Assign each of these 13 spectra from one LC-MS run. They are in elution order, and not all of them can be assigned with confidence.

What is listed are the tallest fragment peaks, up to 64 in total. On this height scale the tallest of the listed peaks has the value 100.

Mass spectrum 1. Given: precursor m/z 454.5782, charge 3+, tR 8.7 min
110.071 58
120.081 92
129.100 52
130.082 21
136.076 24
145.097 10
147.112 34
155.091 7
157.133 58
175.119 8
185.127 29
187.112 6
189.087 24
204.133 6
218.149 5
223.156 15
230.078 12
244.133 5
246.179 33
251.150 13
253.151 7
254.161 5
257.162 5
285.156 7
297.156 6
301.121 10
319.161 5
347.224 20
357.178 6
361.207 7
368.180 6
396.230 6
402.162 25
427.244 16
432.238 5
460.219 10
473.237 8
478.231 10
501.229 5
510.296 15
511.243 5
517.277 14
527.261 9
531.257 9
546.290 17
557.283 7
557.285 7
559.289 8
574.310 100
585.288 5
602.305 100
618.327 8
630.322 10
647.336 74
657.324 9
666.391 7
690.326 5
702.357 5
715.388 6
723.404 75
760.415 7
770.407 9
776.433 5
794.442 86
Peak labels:
mz,ion
602.305,b5+
574.310,a5+
120.081,imm. F
647.336,y6+
147.112,y1+
246.179,y2+
402.162,int TAND
546.290,y5+
630.322,y6-NH3+
559.289,int PSNFI
760.415,y7+
361.207,y3+
715.388,b6+
254.161,b2+
585.288,b5-NH3+
ID: RPSNFITANDVK
Certainty: 0.99
Other candidates: none in contention
Further peaks fit a co-eluting peptide: HLFEYAK/2 at m/z 454.24, with y2+ 218.149, b2+ 251.150, b4+ 527.261, y5+ 657.324, b5+ 690.326, y6+ 770.407

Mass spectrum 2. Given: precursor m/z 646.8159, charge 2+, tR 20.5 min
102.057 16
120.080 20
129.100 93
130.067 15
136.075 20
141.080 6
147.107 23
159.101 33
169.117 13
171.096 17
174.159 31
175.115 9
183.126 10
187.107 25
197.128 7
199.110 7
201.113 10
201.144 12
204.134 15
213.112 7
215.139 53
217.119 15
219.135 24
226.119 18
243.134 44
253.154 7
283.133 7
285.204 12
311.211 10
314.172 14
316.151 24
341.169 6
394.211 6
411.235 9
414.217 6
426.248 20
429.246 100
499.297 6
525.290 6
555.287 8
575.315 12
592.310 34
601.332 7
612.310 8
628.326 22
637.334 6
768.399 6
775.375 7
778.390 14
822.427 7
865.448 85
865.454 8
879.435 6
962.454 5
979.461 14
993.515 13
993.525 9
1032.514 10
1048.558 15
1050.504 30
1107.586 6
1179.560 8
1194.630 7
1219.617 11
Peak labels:
mz,ion
429.246,y4+
215.139,a2+
243.134,b2+
592.310,y5+
1050.504,y9+
187.107,y2-NH3+
136.075,imm. Y
102.057,imm. E
204.134,y2+
979.461,y8+
314.172,b3+
778.390,y6+
411.235,y4-H2O+
ID: LEANSWYPQGK
Certainty: 0.99
Other candidates: none in contention
Further peaks fit a co-eluting peptide: SVEIPNEVPPGR/2 at m/z 647.34, with b3+ 316.151, y4+ 426.248, y7+ 768.399, y8+ 865.454, y10+ 1107.586

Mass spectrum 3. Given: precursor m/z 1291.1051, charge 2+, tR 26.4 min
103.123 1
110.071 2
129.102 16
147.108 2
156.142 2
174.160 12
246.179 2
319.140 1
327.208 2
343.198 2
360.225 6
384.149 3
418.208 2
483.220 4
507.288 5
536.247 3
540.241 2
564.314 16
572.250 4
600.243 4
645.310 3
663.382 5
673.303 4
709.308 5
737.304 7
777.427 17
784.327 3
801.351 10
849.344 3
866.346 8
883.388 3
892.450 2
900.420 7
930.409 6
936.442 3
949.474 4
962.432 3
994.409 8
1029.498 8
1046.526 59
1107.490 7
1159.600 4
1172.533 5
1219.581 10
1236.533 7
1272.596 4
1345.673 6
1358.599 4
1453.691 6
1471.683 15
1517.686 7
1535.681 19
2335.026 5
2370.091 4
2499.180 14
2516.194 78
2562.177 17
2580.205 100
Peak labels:
mz,ion
1046.526,y10+
1535.681,b13+
777.427,y7+
129.102,y1-H2O+
564.314,y5+
1471.683,b13-CH4SO+
866.346,b7+
1029.498,y10-NH3+
994.409,b8+
1107.490,b9+
1236.533,b10+
737.304,b6+
360.225,y3+
930.409,b8-CH4SO+
1345.673,y13+
1172.533,b10-CH4SO+
663.382,y6+
507.288,y4+
709.308,a6+
572.250,a5+
1358.599,b12-CH4SO+
600.243,b5+
483.220,int PGDNV
673.303,b6-CH4SO+
949.474,y9+
384.149,int PGDN
536.247,b5-CH4SO+
892.450,y8+
110.071,imm. H
343.198,y3-NH3+
418.208,int NVGF
246.179,y2+
540.241,int PGDNVG
319.140,int GFN
ID: SVEM[+15.9949]HHEQLEEGLPGDNVGFNVK
Certainty: 0.99
Other candidates: none in contention

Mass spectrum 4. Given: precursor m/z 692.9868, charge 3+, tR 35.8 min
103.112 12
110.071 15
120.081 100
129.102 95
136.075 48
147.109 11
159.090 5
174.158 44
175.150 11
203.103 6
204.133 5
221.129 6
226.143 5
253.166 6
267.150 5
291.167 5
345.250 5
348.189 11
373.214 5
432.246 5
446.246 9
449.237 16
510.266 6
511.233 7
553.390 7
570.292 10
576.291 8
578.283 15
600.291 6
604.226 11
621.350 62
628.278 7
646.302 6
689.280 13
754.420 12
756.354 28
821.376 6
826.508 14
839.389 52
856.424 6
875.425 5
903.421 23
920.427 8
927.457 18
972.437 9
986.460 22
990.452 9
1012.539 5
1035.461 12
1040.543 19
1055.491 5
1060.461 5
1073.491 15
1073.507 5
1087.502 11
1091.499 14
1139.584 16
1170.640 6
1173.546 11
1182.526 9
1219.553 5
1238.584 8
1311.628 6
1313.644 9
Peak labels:
mz,ion
120.081,imm. F
129.102,y1-H2O+
839.389,y8+
756.354,b8+
903.421,b9+
986.460,y9+
449.237,y5+
578.283,y6+
1073.491,b11-H2O+
1091.499,b11+
348.189,y4+
1087.502,y10+
570.292,b6+
990.452,b10+
972.437,b10-H2O+
1238.584,b12+
821.376,y8-H2O+
221.129,b5++
204.133,y2+
875.425,a9+
291.167,y3+
ID: KPTGGEEGFSTFFNETGSGK
Certainty: 0.99
Other candidates: none in contention

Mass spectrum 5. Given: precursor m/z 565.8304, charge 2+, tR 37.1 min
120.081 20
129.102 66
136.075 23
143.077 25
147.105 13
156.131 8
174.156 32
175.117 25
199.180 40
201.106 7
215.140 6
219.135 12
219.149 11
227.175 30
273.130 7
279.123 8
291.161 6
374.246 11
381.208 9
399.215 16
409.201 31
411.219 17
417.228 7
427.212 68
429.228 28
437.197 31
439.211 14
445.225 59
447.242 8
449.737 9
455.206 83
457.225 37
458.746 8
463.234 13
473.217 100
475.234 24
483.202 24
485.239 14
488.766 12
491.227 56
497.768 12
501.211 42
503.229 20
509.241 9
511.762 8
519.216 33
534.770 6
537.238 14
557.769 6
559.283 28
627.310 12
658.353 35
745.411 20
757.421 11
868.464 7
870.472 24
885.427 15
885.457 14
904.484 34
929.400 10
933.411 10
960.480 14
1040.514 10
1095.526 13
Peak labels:
mz,ion
129.102,y1-H2O+
199.180,a2+
658.353,y8+
904.484,y10+
227.175,b2+
559.283,y7+
120.081,imm. F
485.239,y6-NH3+
757.421,y9+
374.246,b3+
291.161,y3+
ID: IIFVVGGPGSGK
Certainty: 0.70
Other candidates: none in contention

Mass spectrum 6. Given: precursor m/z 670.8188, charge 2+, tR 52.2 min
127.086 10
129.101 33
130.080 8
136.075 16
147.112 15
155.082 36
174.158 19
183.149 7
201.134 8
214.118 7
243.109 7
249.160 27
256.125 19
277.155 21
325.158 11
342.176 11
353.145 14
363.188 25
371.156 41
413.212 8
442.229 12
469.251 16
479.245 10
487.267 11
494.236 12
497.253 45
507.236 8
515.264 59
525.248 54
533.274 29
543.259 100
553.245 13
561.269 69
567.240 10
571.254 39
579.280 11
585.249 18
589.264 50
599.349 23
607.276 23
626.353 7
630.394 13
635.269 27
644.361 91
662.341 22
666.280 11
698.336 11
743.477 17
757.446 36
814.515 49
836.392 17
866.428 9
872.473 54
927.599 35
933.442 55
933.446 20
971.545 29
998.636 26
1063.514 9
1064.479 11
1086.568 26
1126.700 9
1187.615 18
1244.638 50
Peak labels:
mz,ion
933.442,y9+
249.160,a2+
277.155,b2+
836.392,y8+
136.075,imm. Y
494.236,y4+
1064.479,y10+
666.280,y6+
ID: YLMPGLGDFGDR
Certainty: 0.90
Other candidates: none in contention

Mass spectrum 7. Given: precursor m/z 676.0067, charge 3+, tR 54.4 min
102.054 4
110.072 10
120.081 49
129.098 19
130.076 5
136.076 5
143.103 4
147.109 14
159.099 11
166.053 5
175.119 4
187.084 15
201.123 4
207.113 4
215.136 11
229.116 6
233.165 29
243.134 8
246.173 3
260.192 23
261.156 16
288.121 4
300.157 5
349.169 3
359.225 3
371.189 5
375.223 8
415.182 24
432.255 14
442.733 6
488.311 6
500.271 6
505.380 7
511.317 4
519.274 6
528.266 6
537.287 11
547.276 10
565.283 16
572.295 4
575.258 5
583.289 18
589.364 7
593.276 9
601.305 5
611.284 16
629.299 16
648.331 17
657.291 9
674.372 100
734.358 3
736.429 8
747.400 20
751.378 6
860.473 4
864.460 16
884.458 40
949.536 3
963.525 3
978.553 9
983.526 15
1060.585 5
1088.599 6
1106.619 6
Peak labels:
mz,ion
120.081,imm. F
884.458,y8+
233.165,a2+
747.400,y7+
648.331,y6+
983.526,y9+
432.255,y4+
110.072,imm. H
442.733,y8++
175.119,y1+
ID: IFASFNDTFVHVTDLSGR
Certainty: 0.90
Other candidates: none in contention

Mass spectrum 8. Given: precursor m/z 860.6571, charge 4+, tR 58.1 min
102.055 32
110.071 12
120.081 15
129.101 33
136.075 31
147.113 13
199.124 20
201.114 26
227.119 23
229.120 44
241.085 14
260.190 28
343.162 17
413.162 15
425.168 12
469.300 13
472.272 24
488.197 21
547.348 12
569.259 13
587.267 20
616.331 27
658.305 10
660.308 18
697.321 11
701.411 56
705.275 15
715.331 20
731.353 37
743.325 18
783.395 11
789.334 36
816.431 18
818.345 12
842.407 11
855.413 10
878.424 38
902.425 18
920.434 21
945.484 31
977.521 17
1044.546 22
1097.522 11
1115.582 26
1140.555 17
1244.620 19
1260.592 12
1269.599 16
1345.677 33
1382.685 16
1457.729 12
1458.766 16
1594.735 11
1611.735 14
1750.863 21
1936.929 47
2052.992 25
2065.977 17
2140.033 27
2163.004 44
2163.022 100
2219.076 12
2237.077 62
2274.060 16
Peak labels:
mz,ion
2163.022,y19+
701.411,y6+
1936.929,y17+
129.101,y1-H2O+
1345.677,y12+
102.055,imm. E
945.484,y8+
136.075,imm. Y
1115.582,y10+
1044.546,y9+
920.434,b9+
1750.863,y15+
1244.620,y11+
816.431,y7+
902.425,b9-H2O+
2065.977,y18+
2274.060,y20-H2O+
1458.766,y13+
120.081,imm. F
705.275,int PEGEYE
147.113,y1+
1260.592,y22++
ID: LGLDETYAGVEEPEGEYELTEAVEDGPRPFK
Certainty: 0.90
Other candidates: none in contention

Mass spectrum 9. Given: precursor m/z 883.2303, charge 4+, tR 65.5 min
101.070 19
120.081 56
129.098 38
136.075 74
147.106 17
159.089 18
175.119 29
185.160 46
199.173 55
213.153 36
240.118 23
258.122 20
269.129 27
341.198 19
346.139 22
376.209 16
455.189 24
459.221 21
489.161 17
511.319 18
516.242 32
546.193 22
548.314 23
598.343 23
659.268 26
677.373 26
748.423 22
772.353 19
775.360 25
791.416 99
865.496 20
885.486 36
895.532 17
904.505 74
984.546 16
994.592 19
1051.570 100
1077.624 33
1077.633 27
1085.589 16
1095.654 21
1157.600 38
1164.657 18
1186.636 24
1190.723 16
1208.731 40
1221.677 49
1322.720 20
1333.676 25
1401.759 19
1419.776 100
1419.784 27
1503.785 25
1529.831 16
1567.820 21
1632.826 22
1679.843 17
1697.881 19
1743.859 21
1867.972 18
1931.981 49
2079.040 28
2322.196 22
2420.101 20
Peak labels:
mz,ion
1051.570,y8+
1419.776,y12+
791.416,y6+
136.075,imm. Y
904.505,y7+
120.081,imm. F
1221.677,y10+
1208.731,b11+
175.119,y1+
1077.633,b10-H2O+
677.373,y5+
2322.196,y20+
1095.654,b10+
1322.720,y11+
1401.759,y12-H2O+
101.070,imm. Q
994.592,b9+
1164.657,y9+
895.532,b8+
1190.723,b11-H2O+
1529.831,y13-H2O+
ID: IVEQKPVTVTLPNGLTYEQPTGLFINNQFIR
Certainty: 0.90
Other candidates: none in contention

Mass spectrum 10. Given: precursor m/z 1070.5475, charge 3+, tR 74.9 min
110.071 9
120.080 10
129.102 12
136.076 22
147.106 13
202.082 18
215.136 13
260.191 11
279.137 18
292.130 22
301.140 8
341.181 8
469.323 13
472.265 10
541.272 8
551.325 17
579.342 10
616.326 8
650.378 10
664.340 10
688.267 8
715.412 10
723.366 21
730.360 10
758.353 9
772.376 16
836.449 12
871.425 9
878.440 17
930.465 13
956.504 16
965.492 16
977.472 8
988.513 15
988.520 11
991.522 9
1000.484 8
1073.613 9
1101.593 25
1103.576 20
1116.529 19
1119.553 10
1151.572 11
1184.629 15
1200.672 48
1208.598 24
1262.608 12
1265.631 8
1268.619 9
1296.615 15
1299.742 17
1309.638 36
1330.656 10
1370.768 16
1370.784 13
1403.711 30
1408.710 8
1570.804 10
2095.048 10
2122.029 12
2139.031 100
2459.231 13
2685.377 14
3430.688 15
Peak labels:
mz,ion
1200.672,b13+
1309.638,y12+
1101.593,b12+
1208.598,y11+
292.130,int YAG
136.076,imm. Y
723.366,y7+
1299.742,b14+
551.325,y5+
965.492,y9+
1370.784,b15+
129.102,y1-H2O+
836.449,y8+
1151.572,y10+
988.520,b11+
650.378,b14++
1268.619,y25++
1073.613,a12+
110.071,imm. H
1408.710,y13+
ID: LPLVGGHEGAGIVVAMGENVTGWEIGDYAGIK
Certainty: 0.90
Other candidates: none in contention

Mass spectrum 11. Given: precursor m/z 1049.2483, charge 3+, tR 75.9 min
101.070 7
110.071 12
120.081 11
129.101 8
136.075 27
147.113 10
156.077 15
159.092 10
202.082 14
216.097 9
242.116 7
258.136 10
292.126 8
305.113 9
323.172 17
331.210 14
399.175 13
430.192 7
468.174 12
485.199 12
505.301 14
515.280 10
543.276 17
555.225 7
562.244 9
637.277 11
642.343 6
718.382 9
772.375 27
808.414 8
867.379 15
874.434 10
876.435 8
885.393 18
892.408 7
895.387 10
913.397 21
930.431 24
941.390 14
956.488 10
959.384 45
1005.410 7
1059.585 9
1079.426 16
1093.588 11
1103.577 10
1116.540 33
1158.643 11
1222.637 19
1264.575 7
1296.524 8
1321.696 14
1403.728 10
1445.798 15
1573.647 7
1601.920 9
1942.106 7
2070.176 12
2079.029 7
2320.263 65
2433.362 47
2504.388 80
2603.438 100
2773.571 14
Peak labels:
mz,ion
2603.438,y25+
2504.388,y24+
2320.263,y22+
2433.362,y23+
136.075,imm. Y
543.276,b6+
1445.798,y15+
2773.571,y27+
2070.176,y20+
120.081,imm. F
515.280,a6+
147.113,y1+
1601.920,y16+
216.097,int GAS
292.126,int YQ
129.101,y1-H2O+
808.414,y8+
1942.106,y19+
430.192,b5+
101.070,imm. Q
642.343,b7+
ID: VADSGIVALSYQQVLRPGVTLGLGASFDALK
Certainty: 0.90
Other candidates: none in contention

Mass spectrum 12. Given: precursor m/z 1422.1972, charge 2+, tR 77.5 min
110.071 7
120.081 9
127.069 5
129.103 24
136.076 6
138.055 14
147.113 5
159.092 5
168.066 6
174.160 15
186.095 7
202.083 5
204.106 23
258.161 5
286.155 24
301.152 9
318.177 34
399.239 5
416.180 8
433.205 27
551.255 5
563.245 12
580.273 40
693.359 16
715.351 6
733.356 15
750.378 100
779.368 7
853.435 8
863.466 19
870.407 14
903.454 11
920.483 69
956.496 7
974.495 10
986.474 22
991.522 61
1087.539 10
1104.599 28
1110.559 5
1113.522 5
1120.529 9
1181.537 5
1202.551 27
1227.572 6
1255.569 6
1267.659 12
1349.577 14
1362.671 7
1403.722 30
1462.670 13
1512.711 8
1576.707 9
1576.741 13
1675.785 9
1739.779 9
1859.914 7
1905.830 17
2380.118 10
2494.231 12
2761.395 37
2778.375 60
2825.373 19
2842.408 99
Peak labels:
mz,ion
750.378,y7+
920.483,y9+
991.522,y10+
580.273,y5+
318.177,y3+
1104.599,y11+
433.205,y4+
1202.551,b10+
286.155,b2+
129.103,y1-H2O+
986.474,b8+
863.466,y8+
693.359,y6+
733.356,y7-NH3+
1349.577,b11+
1462.670,b12+
563.245,y5-NH3+
1267.659,y12+
2494.231,y23-CH4SO+
903.454,y9-NH3+
974.495,y10-NH3+
301.152,y3-NH3+
120.081,imm. F
1576.707,b13+
1739.779,b14+
1675.785,b14-CH4SO+
1512.711,b13-CH4SO+
416.180,y4-NH3+
853.435,b7-H2O+
110.071,imm. H
136.076,imm. Y
159.092,imm. W
258.161,a2+
147.113,y1+
399.239,b3+
ID: VWLSFTHDTDM[+15.9949]INYLAGIGLFDNGK
Certainty: 0.90
Other candidates: none in contention

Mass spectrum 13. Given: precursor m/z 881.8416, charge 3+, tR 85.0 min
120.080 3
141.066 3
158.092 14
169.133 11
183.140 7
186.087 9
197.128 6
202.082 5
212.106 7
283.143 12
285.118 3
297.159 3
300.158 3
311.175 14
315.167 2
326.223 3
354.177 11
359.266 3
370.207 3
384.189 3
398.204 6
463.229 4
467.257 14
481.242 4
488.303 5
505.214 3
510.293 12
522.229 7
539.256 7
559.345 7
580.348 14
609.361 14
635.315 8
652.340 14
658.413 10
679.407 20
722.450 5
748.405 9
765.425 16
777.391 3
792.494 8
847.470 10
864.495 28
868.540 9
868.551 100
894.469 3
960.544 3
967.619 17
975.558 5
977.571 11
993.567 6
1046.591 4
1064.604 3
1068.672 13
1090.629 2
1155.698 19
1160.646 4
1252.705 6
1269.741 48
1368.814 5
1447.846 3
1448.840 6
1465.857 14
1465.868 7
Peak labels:
mz,ion
868.551,y8+
1269.741,y12+
864.495,b9+
1155.698,y11+
967.619,y9+
765.425,b8+
609.361,int PIVAEV
580.348,int PNAAIL
1465.857,y14+
652.340,b7+
158.092,a2+
1068.672,y10+
510.293,int PIVAE
283.143,b3+
977.571,b10+
169.133,int PV-CO
354.177,int APNA
658.413,y6+
847.470,b9-NH3+
748.405,b8-NH3+
186.087,b2+
635.315,b7-NH3+
522.229,b6-NH3+
559.345,y5+
539.256,b6+
197.128,int PV
398.204,int SNPV
1252.705,y12-NH3+
1448.840,y14-NH3+
488.303,y4+
202.082,int SN
1368.814,y13+
1046.591,b11-H2O+
1160.646,b12-H2O+
1447.846,y14-H2O+
960.544,b10-NH3+
370.207,int NAAI
1064.604,b11+
359.266,y3+
300.158,int VAE
315.167,int ISN
ID: NAPNAAILVISNPVNSTVPIVAEVLK
Certainty: 0.98
Other candidates: none in contention

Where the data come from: Digested with trypsin.